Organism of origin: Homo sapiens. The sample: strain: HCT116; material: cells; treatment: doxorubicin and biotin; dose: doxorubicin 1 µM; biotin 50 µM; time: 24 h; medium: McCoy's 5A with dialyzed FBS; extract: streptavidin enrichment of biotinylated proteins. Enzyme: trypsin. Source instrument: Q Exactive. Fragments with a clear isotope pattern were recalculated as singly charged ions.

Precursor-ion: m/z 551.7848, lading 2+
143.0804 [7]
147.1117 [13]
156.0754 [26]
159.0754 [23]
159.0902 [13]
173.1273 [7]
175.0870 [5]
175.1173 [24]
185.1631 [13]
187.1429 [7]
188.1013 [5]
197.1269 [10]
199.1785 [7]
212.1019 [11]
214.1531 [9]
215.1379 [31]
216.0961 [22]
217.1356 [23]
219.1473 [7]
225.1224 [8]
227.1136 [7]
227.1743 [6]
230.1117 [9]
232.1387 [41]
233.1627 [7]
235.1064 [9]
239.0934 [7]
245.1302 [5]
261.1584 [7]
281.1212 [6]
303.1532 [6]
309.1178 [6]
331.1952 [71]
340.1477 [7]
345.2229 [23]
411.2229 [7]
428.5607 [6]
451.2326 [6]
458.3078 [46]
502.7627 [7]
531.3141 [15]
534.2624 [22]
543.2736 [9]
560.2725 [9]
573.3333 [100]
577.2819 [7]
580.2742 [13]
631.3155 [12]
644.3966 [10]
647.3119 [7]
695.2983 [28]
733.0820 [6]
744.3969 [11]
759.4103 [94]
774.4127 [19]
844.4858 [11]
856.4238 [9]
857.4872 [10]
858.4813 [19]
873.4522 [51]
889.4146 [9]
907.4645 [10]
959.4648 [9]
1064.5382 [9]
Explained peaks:
* 175.12 = y1
* 232.14 = y2
* 345.22 = y3
* 458.31 = y4
* 573.33 = y5
* 759.41 = y6
* 873.45 = y7
* 230.11 = b3
* 856.42 = y7-NH3
* 212.10 = b3-H2O
* 543.27 = prec-NH3 2+
* 188.10 = internal TN-CO
* 199.18 = internal LI-CO
* 216.10 = internal TN
* 227.17 = internal LI
* 159.09 = immonium W
Suggested sequence: GATNWDLIGR
Probability correct: 99%
Modifications: none
Formula: C48H75N15O15
Precursor error: -1.5 ppm
Matched intensity: 44%
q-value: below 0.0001
Source protein: Protein RCC2 (RCC2, Q9P258)
Observed mass: 1101.555 Da
Peptide ends: one end was not made by the enzyme